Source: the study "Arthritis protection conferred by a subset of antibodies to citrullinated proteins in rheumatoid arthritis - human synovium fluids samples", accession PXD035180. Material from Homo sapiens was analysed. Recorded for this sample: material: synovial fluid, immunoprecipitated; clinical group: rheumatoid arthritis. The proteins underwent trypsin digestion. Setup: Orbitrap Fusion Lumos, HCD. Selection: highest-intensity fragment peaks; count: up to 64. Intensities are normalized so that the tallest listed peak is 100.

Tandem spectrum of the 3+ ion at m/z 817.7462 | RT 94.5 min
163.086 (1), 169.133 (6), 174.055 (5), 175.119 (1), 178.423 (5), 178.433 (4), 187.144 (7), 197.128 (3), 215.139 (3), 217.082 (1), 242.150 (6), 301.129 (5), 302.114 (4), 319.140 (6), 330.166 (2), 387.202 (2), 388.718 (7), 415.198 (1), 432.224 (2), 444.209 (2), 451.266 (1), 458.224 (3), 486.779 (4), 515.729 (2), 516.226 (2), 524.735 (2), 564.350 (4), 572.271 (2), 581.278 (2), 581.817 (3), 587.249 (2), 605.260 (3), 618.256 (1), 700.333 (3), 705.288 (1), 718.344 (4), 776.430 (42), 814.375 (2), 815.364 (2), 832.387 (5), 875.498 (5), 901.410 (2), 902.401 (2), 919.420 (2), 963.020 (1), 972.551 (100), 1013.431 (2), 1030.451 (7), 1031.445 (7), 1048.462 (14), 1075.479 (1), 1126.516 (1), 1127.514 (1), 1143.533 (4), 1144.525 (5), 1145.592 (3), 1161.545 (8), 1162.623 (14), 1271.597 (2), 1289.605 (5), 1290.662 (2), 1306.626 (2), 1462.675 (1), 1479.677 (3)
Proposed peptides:
#1 TIDQM[Oxidation]LNSELQW[Trp->Kynurenin]PVPDIYLR (prob. 90%)
Modified residues: oxidation on M5 and oxidation to kynurenine on W12
Elemental formula: C109H171N27O35S
Bond coverage: 16 of 19
Protein match: Apolipoprotein B-100 (APOB, P04114)
Residues whose order the peaks leave open: T1-I2, P15-D16, Y18-L19
Matched peaks: {"175.119": "y_1", "187.144": "a_2", "197.128": "b_2-H2O", "215.139": "b_2", "217.082": "int. SE", "242.150": "int. LQ", "319.140": "int. QW[Trp->Kynurenin]", "330.166": "b_3", "387.202": "int. W[Trp->Kynurenin]PV", "388.718": "y_6²⁺", "432.224": "int. LQW[Trp->Kynurenin]", "444.209": "int. LNSE", "451.266": "y_3", "458.224": "b_4", "486.779": "y_8²⁺", "564.350": "y_4", "581.817": "y_9²⁺", "587.249": "b_5-H2O", "605.260": "b_5", "700.333": "b_6-H2O", "718.344": "b_6", "776.430": "y_6", "814.375": "b_7-H2O", "815.364": "b_7-NH3", "832.387": "b_7", "875.498": "y_7", "901.410": "b_8-H2O", "919.420": "b_8", "972.551": "y_8", "1030.451": "b_9-H2O", "1031.445": "b_9-H2O isotope", "1048.462": "b_9", "1143.533": "b_10-H2O", "1144.525": "b_10-NH3", "1145.592": "y_9-NH3", "1161.545": "b_10", "1162.623": "y_9", "1271.597": "b_11-H2O", "1289.605": "b_11", "1479.677": "b_12"}